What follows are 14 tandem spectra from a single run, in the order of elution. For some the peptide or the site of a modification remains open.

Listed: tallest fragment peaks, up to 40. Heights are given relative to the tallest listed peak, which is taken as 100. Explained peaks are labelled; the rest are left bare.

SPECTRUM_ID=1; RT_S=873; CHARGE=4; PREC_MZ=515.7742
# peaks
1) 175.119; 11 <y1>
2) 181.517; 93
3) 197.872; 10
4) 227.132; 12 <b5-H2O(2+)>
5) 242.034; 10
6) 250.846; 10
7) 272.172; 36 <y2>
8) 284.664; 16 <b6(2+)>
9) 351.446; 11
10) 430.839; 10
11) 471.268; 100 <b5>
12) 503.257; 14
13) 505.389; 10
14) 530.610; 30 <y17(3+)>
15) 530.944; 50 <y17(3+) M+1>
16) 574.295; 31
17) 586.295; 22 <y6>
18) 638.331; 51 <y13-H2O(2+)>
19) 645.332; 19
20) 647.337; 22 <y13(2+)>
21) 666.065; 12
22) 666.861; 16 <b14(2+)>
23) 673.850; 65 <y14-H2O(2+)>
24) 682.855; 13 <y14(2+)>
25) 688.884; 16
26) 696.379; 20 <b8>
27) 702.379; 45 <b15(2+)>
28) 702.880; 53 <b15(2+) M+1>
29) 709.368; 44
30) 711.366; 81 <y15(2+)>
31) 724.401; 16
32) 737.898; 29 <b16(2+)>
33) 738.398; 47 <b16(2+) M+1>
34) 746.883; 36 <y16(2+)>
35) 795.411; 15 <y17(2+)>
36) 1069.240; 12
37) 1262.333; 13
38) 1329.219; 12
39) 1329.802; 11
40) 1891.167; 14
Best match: RAATAPAGAQRPPSAAAGGEPR
Chance of being right: 90%
Mods: none; Molecular formula: C85H142N32O28; Bonds covered: 10 of 21; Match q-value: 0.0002; Species: Chlamydomonas reinhardtii; Order not fixed by the main ion series: R1-A5, Q10-S14, A17-E20

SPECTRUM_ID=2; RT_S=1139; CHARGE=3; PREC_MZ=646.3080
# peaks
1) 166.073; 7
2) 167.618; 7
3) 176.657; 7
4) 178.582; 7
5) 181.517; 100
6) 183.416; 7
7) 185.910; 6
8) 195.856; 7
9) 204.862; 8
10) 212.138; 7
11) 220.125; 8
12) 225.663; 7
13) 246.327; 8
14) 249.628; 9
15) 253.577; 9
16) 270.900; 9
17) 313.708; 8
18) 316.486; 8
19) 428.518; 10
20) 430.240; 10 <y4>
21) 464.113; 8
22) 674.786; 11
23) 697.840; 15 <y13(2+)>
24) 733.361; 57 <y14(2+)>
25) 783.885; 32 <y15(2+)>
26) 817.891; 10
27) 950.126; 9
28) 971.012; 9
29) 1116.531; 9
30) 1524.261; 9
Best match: (pyro)-QGTTTADAAGERDHIPASR
Chance of being right: 60%

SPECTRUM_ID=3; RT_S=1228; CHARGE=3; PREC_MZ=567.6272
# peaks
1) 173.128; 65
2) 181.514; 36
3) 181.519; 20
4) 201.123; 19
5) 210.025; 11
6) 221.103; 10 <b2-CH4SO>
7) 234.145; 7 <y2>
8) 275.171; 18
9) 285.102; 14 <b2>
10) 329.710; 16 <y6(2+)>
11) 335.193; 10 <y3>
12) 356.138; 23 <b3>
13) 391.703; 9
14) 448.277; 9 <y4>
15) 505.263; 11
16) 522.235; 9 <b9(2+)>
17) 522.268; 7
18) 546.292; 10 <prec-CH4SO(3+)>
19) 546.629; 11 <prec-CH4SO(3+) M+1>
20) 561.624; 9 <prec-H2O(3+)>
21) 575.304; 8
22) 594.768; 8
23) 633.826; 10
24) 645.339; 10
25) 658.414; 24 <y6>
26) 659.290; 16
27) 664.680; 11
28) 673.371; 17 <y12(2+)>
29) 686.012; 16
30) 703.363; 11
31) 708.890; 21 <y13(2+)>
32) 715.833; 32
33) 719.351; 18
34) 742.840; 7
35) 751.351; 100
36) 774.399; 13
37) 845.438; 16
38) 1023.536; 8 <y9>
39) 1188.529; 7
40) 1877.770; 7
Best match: M(ox)HAPPKSDYPIITSK
Chance of being right: 99%
Mods: oxidation on M1; Molecular formula: C76H121N19O23S; Bonds covered: 7 of 14; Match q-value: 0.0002; Species: Chlamydomonas reinhardtii; Order not fixed by the main ion series: M1-H2, P4-K6, S7-Y9, P10-I11, S14-K15
Likely also present: EKVNAENAAAQVEAEK [z=3] - y5 (575.304); y6 (703.363); y7 (774.399); y8 (845.438)

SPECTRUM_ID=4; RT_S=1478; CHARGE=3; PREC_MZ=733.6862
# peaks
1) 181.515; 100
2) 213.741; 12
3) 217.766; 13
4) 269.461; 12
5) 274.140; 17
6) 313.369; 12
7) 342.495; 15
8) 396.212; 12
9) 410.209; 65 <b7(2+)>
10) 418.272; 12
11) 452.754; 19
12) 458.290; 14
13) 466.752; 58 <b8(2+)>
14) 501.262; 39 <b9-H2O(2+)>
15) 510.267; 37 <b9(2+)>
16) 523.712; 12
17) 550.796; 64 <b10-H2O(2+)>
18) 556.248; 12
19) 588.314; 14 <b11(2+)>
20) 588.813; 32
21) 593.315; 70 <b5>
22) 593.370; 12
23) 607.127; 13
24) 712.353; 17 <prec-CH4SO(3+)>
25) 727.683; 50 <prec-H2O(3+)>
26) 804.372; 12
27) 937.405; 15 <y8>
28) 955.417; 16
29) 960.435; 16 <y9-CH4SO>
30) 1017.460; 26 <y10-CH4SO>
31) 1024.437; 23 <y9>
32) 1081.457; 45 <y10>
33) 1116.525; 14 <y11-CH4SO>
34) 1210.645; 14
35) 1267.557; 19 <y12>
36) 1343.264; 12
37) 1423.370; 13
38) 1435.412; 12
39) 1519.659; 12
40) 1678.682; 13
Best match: AVREHPELSVGSNTDGM(ox)EVR
Chance of being right: 90%
Mods: oxidation on M17; Molecular formula: C89H147N29O34S; Bonds covered: 7 of 19; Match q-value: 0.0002; Species: Chlamydomonas reinhardtii; Order not fixed by the main ion series: A1-H5, P6-E7, N13-R20

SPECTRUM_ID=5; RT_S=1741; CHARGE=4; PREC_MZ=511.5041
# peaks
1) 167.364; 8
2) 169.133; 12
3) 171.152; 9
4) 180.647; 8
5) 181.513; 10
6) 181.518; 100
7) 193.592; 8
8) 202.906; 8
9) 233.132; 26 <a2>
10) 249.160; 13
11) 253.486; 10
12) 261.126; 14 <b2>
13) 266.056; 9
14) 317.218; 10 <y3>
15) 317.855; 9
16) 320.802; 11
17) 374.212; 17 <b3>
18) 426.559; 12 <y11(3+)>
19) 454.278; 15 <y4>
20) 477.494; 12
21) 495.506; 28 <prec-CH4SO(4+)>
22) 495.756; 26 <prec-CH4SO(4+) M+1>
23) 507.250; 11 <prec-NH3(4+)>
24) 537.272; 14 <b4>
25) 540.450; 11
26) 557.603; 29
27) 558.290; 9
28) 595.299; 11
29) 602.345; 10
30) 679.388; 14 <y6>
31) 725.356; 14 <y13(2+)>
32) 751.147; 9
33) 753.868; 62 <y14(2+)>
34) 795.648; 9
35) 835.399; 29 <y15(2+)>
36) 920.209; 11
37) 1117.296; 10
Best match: M(ox)LIYGGDERPDTPQHIGK
Chance of being right: 90%
Mods: oxidation on M1; Molecular formula: C88H139N25O29S; Bonds covered: 8 of 17; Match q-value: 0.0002; Species: Chlamydomonas reinhardtii; Order not fixed by the main ion series: M1-L2, G6-D7, E8-T12, P13-Q14, I16-K18

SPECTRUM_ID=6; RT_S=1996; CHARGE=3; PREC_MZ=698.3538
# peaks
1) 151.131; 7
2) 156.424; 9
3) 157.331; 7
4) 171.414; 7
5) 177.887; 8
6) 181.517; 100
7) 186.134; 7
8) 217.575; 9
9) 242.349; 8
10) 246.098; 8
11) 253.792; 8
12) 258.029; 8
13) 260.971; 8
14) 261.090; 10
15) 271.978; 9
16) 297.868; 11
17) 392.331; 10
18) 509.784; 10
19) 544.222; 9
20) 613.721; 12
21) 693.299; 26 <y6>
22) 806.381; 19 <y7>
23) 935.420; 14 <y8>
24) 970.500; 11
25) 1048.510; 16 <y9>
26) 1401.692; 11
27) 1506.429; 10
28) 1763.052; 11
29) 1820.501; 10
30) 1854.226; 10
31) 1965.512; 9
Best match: TRVVGSGKMELELAMNSDR
Chance of being right: 60%

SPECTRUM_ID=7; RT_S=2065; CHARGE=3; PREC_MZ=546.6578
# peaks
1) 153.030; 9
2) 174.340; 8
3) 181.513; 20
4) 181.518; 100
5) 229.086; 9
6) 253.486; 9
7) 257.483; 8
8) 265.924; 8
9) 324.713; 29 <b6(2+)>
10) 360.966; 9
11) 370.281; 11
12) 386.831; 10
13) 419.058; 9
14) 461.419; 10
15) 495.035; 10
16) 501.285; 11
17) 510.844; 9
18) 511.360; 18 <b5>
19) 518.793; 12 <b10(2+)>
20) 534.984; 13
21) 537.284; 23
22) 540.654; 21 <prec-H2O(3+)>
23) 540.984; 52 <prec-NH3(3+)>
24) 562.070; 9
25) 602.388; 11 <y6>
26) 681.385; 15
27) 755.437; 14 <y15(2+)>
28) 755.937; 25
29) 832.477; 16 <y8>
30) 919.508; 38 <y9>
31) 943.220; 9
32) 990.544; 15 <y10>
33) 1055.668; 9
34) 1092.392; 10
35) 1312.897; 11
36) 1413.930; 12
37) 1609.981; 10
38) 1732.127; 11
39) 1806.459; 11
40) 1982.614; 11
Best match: KGVILHASTELASALK
Chance of being right: 90%
Mods: none; Molecular formula: C73H128N20O22; Bonds covered: 6 of 15; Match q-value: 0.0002; Species: Chlamydomonas reinhardtii; Order not fixed by the main ion series: G2-L5, T9-E10, L11-K16

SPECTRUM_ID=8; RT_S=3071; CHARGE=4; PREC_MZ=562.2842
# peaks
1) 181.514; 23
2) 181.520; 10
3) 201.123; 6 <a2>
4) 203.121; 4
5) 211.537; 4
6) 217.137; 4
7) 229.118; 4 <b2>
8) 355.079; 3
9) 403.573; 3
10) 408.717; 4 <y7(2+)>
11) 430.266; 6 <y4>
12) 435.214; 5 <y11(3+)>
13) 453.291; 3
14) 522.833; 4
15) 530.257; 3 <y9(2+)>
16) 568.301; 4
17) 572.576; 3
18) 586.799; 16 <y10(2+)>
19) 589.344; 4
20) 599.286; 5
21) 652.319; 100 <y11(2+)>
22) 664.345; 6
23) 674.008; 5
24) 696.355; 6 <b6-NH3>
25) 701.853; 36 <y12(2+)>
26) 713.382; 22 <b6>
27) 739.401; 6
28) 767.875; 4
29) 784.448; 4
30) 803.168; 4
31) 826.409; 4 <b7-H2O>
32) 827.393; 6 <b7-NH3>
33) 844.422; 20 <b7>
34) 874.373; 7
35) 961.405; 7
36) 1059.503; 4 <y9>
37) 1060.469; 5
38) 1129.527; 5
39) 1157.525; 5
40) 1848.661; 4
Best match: DLKLENMVMLNERDDSPVK
Chance of being right: 90%
Mods: none; Molecular formula: C94H160N26O33S2; Bonds covered: 8 of 18; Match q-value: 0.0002; Species: Chlamydomonas reinhardtii; Order not fixed by the main ion series: D1-L2, K3-N6, N11-E12, R13-D15, S16-K19

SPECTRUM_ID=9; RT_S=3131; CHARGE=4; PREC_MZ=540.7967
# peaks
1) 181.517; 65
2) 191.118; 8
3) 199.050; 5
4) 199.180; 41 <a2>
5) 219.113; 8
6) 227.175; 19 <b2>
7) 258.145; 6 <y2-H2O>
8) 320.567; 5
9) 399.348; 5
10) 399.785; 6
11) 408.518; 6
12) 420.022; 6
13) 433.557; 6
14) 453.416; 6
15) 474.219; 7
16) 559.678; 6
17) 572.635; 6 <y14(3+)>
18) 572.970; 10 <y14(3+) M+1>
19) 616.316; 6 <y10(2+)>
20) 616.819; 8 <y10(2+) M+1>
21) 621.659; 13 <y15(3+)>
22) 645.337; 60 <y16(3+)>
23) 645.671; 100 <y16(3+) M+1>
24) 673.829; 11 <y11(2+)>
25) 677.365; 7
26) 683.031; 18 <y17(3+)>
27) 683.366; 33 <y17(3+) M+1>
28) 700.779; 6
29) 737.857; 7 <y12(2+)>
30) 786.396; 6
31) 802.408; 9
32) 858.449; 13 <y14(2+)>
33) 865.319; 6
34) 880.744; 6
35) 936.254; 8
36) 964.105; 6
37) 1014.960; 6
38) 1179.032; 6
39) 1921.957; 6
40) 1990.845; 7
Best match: LLAFLKQDVMDRFAVHEK
Chance of being right: 90%
Mods: none; Molecular formula: C99H158N26O26S; Bonds covered: 7 of 17; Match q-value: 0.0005; Species: Chlamydomonas reinhardtii; Order not fixed by the main ion series: L5-K6, V9-K18

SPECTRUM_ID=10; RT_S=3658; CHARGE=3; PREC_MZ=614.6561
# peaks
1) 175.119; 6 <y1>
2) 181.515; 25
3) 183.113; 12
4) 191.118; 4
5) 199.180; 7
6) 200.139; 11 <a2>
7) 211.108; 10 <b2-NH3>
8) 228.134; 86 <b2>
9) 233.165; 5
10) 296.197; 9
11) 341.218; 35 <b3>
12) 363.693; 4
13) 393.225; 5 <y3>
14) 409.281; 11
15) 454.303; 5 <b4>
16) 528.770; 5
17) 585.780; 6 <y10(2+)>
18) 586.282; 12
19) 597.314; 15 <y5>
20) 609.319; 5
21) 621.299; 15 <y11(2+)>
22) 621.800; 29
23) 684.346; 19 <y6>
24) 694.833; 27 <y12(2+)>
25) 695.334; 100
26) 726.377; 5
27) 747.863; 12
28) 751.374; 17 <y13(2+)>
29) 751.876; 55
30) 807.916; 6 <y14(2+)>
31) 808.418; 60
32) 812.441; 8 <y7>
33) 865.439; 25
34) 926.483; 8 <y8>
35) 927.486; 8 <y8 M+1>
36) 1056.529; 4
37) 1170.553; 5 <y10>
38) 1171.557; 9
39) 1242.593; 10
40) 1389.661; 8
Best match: LNLLFADENKSGFAFR
Chance of being right: 99%
Mods: none; Molecular formula: C85H128N22O24; Bonds covered: 11 of 15; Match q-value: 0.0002; Species: Chlamydomonas reinhardtii; Order not fixed by the main ion series: L1-N2, D7-E8, G12-F13, A14-F15

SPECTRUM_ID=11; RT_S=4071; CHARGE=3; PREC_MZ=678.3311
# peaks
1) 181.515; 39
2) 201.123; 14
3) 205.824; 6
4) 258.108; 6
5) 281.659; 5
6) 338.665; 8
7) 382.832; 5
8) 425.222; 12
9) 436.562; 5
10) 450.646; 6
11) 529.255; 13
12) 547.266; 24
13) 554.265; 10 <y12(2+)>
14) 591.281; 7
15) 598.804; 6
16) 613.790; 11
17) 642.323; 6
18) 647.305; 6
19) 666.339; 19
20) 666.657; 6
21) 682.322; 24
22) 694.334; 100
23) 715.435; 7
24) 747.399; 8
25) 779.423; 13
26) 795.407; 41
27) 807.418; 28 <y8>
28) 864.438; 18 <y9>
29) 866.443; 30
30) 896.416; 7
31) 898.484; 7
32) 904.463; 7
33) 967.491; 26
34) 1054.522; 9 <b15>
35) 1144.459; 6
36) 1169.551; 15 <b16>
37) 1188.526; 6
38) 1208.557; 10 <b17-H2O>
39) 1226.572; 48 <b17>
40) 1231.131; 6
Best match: AAAVAAAASGGAGGADGGDRAGGFK
Chance of being right: 60%

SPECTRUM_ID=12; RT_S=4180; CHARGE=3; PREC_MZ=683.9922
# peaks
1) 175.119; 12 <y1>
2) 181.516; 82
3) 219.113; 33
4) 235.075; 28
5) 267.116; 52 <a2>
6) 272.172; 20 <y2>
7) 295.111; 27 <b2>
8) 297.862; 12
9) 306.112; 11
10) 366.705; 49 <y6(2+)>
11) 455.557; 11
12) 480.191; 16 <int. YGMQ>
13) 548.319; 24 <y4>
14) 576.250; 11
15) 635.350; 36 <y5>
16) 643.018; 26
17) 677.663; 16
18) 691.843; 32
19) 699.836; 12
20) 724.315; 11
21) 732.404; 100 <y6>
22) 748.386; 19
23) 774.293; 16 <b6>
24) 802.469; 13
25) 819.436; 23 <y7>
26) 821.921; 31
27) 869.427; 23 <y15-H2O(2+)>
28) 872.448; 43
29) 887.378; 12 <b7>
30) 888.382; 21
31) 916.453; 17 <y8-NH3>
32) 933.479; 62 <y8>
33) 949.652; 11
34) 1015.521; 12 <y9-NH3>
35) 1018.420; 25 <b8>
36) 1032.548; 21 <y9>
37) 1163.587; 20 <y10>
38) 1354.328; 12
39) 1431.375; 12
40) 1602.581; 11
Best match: YMYGMQIMVNSPSYLPR
Chance of being right: 99%
Mods: none; Molecular formula: C92H140N22O25S3; Bonds covered: 11 of 16; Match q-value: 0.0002; Species: Chlamydomonas reinhardtii; Order not fixed by the main ion series: Y1-M2, Y3-Q6, Y14-L15

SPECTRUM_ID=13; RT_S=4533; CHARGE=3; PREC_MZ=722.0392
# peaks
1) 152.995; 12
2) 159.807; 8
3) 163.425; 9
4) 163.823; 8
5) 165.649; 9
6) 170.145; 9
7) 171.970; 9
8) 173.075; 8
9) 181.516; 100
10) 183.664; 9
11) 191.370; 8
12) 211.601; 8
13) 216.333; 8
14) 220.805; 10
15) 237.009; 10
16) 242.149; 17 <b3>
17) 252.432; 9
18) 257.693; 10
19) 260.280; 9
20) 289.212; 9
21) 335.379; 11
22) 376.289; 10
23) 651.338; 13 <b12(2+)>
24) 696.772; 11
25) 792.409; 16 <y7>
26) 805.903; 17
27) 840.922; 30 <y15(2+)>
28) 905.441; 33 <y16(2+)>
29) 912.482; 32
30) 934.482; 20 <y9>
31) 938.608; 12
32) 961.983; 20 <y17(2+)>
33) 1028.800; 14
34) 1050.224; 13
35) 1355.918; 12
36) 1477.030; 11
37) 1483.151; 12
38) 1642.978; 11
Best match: AGLLEAFDRWAAAQSDTTLK
Chance of being right: 90%
Mods: none; Molecular formula: C96H150N26O31; Bonds covered: 6 of 19; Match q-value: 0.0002; Order not fixed by the main ion series: A1-L3, A6-A11, Q14-K20

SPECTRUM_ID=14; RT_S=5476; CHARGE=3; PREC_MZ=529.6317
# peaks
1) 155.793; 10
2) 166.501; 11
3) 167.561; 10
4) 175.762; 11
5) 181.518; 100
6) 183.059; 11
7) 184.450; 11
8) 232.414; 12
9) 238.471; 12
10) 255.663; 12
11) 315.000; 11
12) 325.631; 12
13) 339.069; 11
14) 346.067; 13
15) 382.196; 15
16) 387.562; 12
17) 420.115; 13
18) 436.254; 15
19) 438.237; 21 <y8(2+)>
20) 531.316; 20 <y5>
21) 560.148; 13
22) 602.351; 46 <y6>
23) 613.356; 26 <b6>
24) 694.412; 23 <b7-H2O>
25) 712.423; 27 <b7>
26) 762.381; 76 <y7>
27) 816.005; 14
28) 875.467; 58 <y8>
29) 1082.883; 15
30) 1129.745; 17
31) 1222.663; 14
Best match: VGLETLVLC(cam)AEAALK
Chance of being right: 90%
Mods: carbamidomethylation on C9; Molecular formula: C70H123N17O22S; Bonds covered: 5 of 14; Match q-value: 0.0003; Species: Chlamydomonas reinhardtii; Order not fixed by the main ion series: V1-L6, E11-K15

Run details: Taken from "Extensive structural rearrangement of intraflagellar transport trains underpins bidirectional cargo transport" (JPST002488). Derived from Chlamydomonas reinhardtii. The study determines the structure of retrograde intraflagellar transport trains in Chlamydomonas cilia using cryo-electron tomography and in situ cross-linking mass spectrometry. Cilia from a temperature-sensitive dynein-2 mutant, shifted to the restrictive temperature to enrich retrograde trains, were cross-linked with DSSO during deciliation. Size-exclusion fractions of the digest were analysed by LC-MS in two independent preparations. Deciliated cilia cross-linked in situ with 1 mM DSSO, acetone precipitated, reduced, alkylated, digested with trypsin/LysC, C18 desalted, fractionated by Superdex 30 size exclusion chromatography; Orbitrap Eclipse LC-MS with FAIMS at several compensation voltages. enzyme=trypsin. Spectra were acquired on Orbitrap Eclipse.